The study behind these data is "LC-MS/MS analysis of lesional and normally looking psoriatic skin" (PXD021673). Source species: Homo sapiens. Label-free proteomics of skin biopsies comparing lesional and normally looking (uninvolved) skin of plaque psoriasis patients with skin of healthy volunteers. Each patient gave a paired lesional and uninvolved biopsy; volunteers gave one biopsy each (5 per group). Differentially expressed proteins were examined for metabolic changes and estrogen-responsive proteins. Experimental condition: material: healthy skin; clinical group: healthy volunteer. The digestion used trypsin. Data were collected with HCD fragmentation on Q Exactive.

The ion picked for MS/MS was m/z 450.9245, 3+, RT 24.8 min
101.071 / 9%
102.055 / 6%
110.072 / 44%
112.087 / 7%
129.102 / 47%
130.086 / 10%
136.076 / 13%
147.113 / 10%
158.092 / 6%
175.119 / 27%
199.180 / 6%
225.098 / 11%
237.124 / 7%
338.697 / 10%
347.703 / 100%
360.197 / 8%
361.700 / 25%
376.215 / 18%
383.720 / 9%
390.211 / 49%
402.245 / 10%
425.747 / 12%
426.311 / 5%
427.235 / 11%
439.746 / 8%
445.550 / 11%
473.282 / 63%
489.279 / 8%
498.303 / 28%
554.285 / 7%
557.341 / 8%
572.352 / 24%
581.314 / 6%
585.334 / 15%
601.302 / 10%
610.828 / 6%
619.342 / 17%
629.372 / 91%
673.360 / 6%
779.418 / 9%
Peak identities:
175.119,y1+ +R
402.245,y3+ +QV
473.282,y4+ +A
572.352,y5+ +V
629.372,y6+ +G
383.720,y7++ +H
427.235,y8++ +S
619.342,y11++ +LRD
498.303,b4+
585.334,b5+ +S
361.700,b6++ +H
779.418,b7+ +G
390.211,b7++
439.746,b8++ +V
158.092,y1-NH3+
554.285,y10-NH3++
610.828,y11-NH3++
199.180,a2+
557.341,a5+
225.098,SH internal
101.071,Imm-Q
110.072,Imm-H
112.087,Imm-R-NH3
Likeliest peptide: ILRDSHGVAQVR, probability 0.99
Molecular formula: C57H99N21O17 | Error: -0.8 ppm | Matched intensity: 63% | Protein match: Small ribosomal subunit protein uS15 (RPS13, P62277) | Protein positions: 53-64 | Organism: Homo sapiens | Measured neutral mass: 1349.752 Da